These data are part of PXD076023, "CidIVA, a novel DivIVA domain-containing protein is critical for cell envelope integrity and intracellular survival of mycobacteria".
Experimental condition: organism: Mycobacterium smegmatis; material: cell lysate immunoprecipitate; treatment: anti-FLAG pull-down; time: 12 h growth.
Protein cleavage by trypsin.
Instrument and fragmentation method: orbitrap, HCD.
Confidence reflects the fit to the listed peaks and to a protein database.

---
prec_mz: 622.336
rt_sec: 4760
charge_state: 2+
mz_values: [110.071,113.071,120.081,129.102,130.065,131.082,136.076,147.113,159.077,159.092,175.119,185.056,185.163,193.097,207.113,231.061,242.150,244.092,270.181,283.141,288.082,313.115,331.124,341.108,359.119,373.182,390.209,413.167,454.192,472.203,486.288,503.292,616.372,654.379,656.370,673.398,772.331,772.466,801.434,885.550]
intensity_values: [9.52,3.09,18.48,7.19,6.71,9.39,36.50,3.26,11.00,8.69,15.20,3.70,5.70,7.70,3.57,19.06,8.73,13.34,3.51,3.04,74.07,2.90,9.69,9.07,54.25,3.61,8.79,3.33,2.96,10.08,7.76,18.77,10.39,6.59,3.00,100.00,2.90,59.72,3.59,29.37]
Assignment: DDGALVGIITNR - 0.99
Formula: C52H90N16O19
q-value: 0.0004
Measured neutral mass: 1242.657 Da
Order taken from the database: T10-N11
Peak labels: 175.119 = y1, 231.061 = b2, 242.150 = int GAL, 244.092 = int DGA, 270.181 = int LVG, 288.082 = b3, 331.124 = a4, 341.108 = b4-H2O, 359.119 = b4, 373.182 = y3-NH3, 390.209 = y3, 454.192 = b5-H2O, 472.203 = b5, 503.292 = y4, 616.372 = y5, 656.370 = y6-NH3, 673.398 = y6, 772.466 = y7, 885.550 = y8